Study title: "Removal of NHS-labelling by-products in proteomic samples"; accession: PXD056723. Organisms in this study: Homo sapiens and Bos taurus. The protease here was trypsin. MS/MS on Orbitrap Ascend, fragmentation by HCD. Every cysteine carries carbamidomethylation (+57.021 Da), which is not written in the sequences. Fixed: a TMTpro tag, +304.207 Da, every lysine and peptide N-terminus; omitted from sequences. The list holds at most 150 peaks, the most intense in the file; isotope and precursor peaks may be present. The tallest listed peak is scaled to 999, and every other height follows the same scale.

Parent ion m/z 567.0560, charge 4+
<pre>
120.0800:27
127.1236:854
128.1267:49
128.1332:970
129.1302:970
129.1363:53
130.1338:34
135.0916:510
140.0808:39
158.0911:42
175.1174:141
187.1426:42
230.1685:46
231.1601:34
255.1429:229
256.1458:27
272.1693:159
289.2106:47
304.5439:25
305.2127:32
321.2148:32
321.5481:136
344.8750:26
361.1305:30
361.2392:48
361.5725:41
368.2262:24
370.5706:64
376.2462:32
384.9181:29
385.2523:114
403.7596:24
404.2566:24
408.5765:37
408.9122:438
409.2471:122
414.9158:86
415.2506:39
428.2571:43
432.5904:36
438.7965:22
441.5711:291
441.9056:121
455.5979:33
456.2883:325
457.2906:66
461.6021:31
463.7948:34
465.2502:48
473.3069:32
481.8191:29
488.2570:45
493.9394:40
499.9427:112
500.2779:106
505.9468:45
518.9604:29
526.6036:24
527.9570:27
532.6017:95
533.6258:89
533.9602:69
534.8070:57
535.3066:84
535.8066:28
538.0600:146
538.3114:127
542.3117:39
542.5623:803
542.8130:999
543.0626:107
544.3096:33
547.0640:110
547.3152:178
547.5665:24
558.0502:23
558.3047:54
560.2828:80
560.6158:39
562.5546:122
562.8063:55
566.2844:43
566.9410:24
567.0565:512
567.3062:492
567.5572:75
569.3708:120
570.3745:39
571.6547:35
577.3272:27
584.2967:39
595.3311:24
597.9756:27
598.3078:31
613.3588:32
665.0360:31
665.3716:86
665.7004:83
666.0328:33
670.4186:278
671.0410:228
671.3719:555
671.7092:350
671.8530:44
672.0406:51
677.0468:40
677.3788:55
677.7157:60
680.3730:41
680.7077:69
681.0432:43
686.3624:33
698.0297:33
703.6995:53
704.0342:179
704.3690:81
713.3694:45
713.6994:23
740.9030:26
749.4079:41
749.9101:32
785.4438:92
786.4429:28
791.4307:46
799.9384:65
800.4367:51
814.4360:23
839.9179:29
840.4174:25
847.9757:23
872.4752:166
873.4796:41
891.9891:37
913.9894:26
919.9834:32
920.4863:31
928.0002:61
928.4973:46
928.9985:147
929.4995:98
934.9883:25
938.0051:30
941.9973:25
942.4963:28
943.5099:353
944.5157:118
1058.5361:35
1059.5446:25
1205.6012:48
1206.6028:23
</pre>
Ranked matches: {"RKS[+79.9663]FDASDTLALPR": "confident, 99%"}
Mods: phosphorylation on S3 | Elemental formula: C84[13C]14H164N23[15N]4O31P | Theoretical neutral mass: 2264.2175 Da | Precursor error: -10.0 ppm | Intensity explained: 58% | Bond coverage: 12 of 13 | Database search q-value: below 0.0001
Annotated peaks:
mz,ion
120.08,immonium F
127.12,reporter
128.13,reporter
128.13,reporter
129.13,reporter
129.14,reporter
130.13,reporter
158.09,y1-NH3
175.12,y1
231.16,b1++
255.14,y2-NH3
256.15,y2-NH3 isotope
272.17,y2
305.21,whole tag
368.23,y3-NH3
385.25,y3
438.80,b2-NH3++
441.57,b5+++
441.91,b5+++ isotope
456.29,y4
457.29,y4 isotope
465.25,b6+++
481.82,b3-H3PO4++
532.60,b8+++
542.56,prec-H3PO4++++
542.81,prec-H3PO4++++ isotope
543.06,prec-H3PO4++++ 2nd isotope
562.55,prec-H2O++++
562.81,prec-H2O++++ isotope
567.06,prec++++
567.31,prec++++ isotope
567.56,prec++++ 2nd isotope
569.37,y5
570.37,y5 isotope
595.33,b4-H2O++
670.42,y6
749.41,b8-H3PO4++
749.91,b8-H3PO4++ isotope
785.44,y7
786.44,y7 isotope
799.94,b9-H3PO4++
800.44,b9-H3PO4++ isotope
839.92,b9-H2O++
840.42,b9-H2O++ isotope
872.48,y8
873.48,y8 isotope
891.99,b11-H3PO4++
943.51,y9
944.52,y9 isotope
1058.54,y10
1059.54,y10 isotope
1205.60,y11
1206.60,y11 isotope